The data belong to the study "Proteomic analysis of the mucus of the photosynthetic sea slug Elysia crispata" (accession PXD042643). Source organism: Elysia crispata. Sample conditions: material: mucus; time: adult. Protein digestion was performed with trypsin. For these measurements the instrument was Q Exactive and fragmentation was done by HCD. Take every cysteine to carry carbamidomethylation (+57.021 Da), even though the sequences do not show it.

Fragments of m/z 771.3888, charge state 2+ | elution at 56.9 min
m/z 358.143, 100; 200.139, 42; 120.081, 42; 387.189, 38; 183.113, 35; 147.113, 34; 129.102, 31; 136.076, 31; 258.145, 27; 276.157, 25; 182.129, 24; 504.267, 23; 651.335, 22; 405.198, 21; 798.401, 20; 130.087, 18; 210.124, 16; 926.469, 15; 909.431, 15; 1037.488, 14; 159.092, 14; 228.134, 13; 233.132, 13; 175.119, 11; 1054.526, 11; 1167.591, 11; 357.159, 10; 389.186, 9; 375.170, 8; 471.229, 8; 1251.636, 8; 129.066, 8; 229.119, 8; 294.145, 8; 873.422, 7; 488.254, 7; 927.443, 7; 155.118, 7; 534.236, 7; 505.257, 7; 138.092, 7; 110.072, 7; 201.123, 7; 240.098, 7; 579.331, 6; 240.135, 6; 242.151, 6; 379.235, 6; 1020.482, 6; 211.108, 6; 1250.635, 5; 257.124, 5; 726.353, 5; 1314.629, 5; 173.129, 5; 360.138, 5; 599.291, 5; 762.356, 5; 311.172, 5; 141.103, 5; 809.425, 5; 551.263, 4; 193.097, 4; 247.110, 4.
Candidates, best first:
#1 QVM[Oxidation]LQQFFVEEK - 99%
Mods: oxidation on M3; Chemical formula: C70H108N16O21S; Calculated monoisotopic mass: 1540.7596 Da; Error: +2.3 ppm; Share of listed intensity explained: 71%; Bond coverage: 10 of 11; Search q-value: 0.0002; Organism: Elysia crispata; Observed mass: 1540.763 Da
Matched peaks:
  147.113 y1+
  276.157 y2+
  405.198 y3+
  504.267 y4+
  651.335 y5+
  798.401 y6+
  926.469 y7+
  1054.526 y8+
  1314.629 y10+
  228.134 b2+
  375.170 b3+
  488.254 b4+
  129.102 y1-H2O+
  130.087 y1-NH3+
  258.145 y2-H2O+
  387.189 y3-H2O+
  909.431 y7-NH3+
  1037.488 y8-NH3+
  1250.635 y10-CH4SO+
  210.124 b2-H2O+
  211.108 b2-NH3+
  311.172 b3-CH4SO+
  357.159 b3-H2O+
  358.143 b3-NH3+
  471.229 b4-NH3+
  599.291 b5-NH3+
  873.422 b7-H2O+
  200.139 a2+
  201.123 internal-VE-CO
  229.119 internal-VE
  242.151 internal-LQ
  247.110 internal-VM[Oxidation]
  257.124 internal-QQ
  389.186 internal-M[Oxidation]LQ
  551.263 internal-QQFF
  120.081 imm F
  1251.636 y10-CH4SO+ iso1